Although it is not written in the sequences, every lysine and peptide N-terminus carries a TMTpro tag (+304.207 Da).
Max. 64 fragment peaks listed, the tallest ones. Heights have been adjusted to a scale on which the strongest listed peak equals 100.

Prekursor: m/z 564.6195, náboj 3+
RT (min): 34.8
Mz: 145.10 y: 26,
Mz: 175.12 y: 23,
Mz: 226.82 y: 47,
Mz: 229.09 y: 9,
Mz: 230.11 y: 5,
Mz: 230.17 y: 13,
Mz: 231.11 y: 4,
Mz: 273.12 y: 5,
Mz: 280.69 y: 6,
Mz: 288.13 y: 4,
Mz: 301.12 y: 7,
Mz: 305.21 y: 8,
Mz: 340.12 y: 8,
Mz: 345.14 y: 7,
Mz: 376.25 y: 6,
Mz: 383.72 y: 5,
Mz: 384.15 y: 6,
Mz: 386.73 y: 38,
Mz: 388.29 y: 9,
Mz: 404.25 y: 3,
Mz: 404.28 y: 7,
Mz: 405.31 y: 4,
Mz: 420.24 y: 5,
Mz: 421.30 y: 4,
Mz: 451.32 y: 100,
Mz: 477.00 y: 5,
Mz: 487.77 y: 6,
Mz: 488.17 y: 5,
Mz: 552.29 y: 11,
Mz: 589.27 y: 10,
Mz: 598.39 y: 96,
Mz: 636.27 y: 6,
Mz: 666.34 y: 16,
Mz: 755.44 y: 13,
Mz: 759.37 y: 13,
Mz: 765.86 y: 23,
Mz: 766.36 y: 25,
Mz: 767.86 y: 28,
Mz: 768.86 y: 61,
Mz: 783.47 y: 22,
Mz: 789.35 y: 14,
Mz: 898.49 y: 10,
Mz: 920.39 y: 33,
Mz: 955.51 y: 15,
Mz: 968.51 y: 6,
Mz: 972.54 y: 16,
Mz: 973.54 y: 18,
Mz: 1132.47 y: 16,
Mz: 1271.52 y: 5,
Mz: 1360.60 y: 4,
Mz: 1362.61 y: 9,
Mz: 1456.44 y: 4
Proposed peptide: VRPDMAQ[+0.9840]NNADR
How sure: firm, 98%
Formula: C62[13C]7H115N21[15N]2O24S; Calculated monoisotopic mass: 1690.8382 Da; Precursor error: -0.9 ppm; Share of listed intensity explained: 28%; Measured neutral mass: 1690.837 Da; Order not fixed by the main ion series: P3-D4, A10-D11
Interpreted peaks:
| m/z | ion |
|---|---|
| 175.12 | y1 |
| 589.27 | y5 |
| 789.35 | y7 |
| 920.39 | y8 |
| 1132.47 | y10 |
| 404.28 | b1 |
| 280.69 | b2^2 |
| 386.73 | b4^2 |
| 487.77 | b6^2 |
| 552.29 | b7^2 |
| 666.34 | b9^2 |
| 759.37 | b11^2 |
| 273.12 | y2-NH3 |
| 636.27 | y11-NH3^2 |
| 755.44 | b4-NH3 |
| 301.12 | NAD internal |
| 305.21 | tag ion |

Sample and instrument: Protease used: trypsin. Recorded on Orbitrap Fusion Lumos.